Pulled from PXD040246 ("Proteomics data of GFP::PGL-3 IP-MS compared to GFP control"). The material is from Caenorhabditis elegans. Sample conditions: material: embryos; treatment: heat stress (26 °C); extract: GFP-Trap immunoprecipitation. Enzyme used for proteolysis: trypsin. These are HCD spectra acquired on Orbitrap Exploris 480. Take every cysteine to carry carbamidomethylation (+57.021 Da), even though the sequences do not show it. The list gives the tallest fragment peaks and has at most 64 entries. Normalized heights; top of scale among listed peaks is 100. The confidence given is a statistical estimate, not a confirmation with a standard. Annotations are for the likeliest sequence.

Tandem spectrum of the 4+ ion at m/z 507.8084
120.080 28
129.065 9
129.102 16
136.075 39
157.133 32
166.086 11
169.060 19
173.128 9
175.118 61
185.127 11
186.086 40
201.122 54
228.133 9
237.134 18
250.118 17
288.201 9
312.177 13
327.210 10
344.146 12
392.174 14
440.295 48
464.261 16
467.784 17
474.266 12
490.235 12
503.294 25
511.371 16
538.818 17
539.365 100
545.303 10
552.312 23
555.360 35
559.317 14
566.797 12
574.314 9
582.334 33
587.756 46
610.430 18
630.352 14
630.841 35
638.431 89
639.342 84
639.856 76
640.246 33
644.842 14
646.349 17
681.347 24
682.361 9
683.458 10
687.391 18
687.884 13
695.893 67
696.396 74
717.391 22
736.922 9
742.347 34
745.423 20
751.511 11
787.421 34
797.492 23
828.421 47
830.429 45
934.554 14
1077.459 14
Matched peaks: 175.118 y1 +R; 555.360 y5; 683.458 y6 +K; 797.492 y7 +N; 934.554 y8 +H; 467.784 y8^2; 503.294 y9^2 +A; 538.818 y10^2 +A; 582.334 y11^2 +S; 639.342 y12^2 +N; 695.893 y13^2 +L; 464.261 y13^3; 745.423 y14^2 +V; 327.210 b3 +RVA; 440.295 b4 +L; 539.365 b5 +V; 638.431 b6 +V; 751.511 b7 +L; 630.352 y12-H2O^2; 630.841 y12-NH3^2; 687.391 y13-NH3^2; 736.922 y14-NH3^2; 120.080 b2-NH3^2; 511.371 a5; 157.133 internal AL-CO; 185.127 internal AL; 228.133 internal LN; 696.396 y13^2 iso1
Proposed sequence: RVALVVLNSAAHNKPALVR (0.99)
Calculated monoisotopic mass: 2027.2116 Da | Cleavages seen: 13 of 18 | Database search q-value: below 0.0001 | Protein: Cullin-associated NEDD8-dissociated protein 1 (cand-1, G5ED41) | Protein positions: 1064-1082 | Organism: Caenorhabditis elegans | Measured neutral mass: 2027.204 Da